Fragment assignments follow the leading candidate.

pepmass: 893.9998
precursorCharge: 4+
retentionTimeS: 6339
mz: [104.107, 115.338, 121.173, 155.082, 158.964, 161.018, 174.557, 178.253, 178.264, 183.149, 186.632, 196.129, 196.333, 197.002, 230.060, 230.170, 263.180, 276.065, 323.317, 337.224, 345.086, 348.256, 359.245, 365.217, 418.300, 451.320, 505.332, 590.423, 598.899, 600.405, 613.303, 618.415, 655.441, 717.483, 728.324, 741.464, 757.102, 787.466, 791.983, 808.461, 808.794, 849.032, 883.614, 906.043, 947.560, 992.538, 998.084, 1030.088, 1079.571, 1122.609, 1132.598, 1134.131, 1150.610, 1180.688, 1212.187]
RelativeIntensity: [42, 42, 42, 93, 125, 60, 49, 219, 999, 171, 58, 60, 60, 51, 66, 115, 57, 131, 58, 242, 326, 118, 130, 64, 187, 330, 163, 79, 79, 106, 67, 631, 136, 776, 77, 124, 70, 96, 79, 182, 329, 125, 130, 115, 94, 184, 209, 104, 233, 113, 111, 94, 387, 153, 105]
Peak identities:
155.082: internal PG
276.065: internal C[Carbamidomethyl]D
365.217: internal PGPI
418.300: b1
451.320: y1
505.332: b2
590.423: a3
598.899: y5++
600.405: b3-H2O
613.303: internal PGPITM[Oxidation]
618.415: b3
655.441: y6++
717.483: b4
741.464: y8++
757.102: y15+++
791.983: y9++
808.461: y17+++
808.794: y17+++ 13C
883.614: y2
906.043: y11++
992.538: b6
998.084: y13-CH4SO++
1030.088: y13++
1079.571: b7
1122.609: a8
1132.598: b8-H2O
1150.610: b8
1212.187: y17++
Candidate: [TMTpro]-LSLVC[Carbamidomethyl]DSAPGPITM[Oxidation]DLTGDLEALK[TMTpro]K[TMTpro]
Probability correct: 99%
Modifications: a TMTpro tag on the N-terminus, carbamidomethylation on C5, oxidation on M14, a TMTpro tag on K24 and a TMTpro tag on K25 | Calculated mass: 3571.9663 Da | Matched intensity: 59% | Cleavages seen: 16 of 24

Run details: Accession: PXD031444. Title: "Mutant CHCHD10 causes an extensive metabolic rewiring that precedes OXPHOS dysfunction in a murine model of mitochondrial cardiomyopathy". Source organism: Mus musculus. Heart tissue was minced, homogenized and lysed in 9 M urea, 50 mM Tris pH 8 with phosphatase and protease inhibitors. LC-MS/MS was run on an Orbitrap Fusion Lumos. Conditions of this sample: material: heart. Peptides were generated by digestion with trypsin. Instrument and fragmentation method: Orbitrap Fusion Lumos, HCD.